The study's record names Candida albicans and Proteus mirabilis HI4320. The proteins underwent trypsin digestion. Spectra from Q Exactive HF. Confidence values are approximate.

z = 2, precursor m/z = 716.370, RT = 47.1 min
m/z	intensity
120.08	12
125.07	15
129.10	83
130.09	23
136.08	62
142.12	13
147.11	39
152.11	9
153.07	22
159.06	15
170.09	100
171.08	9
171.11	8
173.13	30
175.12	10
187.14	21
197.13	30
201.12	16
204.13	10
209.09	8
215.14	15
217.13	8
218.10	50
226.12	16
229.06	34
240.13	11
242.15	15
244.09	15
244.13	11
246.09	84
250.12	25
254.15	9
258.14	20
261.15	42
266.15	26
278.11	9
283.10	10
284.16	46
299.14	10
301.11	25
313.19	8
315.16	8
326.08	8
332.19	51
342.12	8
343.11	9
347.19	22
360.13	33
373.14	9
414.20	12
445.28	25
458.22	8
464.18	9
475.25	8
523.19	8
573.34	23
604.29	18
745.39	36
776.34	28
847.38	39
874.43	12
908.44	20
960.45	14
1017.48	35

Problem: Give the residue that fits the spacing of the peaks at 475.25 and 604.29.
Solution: The interval measures 129.04 and matches glutamate (E), residue mass 129.04.

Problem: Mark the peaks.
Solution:
147.11  y1 +K
347.19  y3 +AE
475.25  y4 +Q
604.29  y5 +E
776.34  y7 +GD
847.38  y8 +A
960.45  y9 +L
1017.48  y10 +G
215.14  b2 +LT
129.10  y1-H2O
130.09  y1-NH3
258.14  y2-H2O
458.22  y4-NH3
197.13  b2-H2O
284.16  b3-H2O
187.14  a2
242.15  internal-GLA
244.09  internal-AGD
373.14  internal-DEQ

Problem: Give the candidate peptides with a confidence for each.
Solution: LTSLGLAGDEQAEK (prob. 0.99)
Likely interfering peptide: NMNYYGDGAIANK (2+), giving b2 246.09, y2 261.15, y3 332.19, b3 360.13, y4 445.28, b4 523.19, y6 573.34, y8 745.39, y9 908.44